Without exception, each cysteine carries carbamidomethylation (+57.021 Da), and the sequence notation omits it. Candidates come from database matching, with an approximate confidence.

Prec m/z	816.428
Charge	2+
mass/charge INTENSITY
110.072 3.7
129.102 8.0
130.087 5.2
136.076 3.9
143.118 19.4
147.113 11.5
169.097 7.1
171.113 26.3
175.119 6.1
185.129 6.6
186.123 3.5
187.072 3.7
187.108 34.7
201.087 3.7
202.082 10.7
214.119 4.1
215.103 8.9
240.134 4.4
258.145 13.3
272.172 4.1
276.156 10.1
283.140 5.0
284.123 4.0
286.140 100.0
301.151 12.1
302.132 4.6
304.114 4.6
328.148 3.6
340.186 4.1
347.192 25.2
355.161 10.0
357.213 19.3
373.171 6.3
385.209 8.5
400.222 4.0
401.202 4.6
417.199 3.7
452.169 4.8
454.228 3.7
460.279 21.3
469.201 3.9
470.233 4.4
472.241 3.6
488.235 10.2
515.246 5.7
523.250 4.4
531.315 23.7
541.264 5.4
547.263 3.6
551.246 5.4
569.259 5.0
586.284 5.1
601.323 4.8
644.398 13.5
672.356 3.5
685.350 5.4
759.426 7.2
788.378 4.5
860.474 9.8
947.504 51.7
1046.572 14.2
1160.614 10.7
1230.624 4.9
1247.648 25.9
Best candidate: VADVSNVSTDIALAEK
Match probability: 0.99
Molecular formula: C69H118N18O27; Intensity explained: 84%; Backbone bonds with an ion: 14 of 15; Precursor neutral mass: 1630.841 Da; Order not fixed by the main ion series: V1-A2
Assignments: 129.102 [y1-H2O+], 130.087 [y1-NH3+], 143.118 [a2+], 147.113 [y1+], 169.097 [internal VS-H2O], 171.113 [b2+], 185.129 [internal IA], 186.123 [internal NV-CO], 187.072 [internal AD], 187.108 [internal VS], 201.087 [internal AE], 202.082 [internal SN], 214.119 [internal NV], 215.103 [internal DV], 258.145 [a3+], 276.156 [y2+], 283.140 [internal VSN-H2O], 286.140 [b3+], 301.151 [internal VSN], 304.114 [internal STD], 347.192 [y3+], 357.213 [a4+], 373.171 [internal ADVS], 385.209 [b4+], 400.222 [internal VSNV], 401.202 [internal TDIA], 417.199 [internal STDI], 454.228 [b5-H2O+], 460.279 [y4+], 472.241 [b5+], 531.315 [y5+], 569.259 [b6-NH3+], 586.284 [b6+], 644.398 [y6+], 685.350 [b7+], 759.426 [y7+], 860.474 [y8+], 947.504 [y9+], 1046.572 [y10+], 1160.614 [y11+], 1230.624 [y12-NH3+], 1247.648 [y12+]

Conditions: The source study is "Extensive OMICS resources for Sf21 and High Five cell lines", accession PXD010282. The study covers Spodoptera frugiperda and Trichoplusia ni. Recorded for this sample: strain: Sf21; material: cells; extract: tryptic peptides, high pH reversed-phase prefractionated; method: MaxQuant Andromeda peak list, HCD FTMS. The proteins were cleaved with trypsin. Note that fragments of known charge are reported as if singly charged.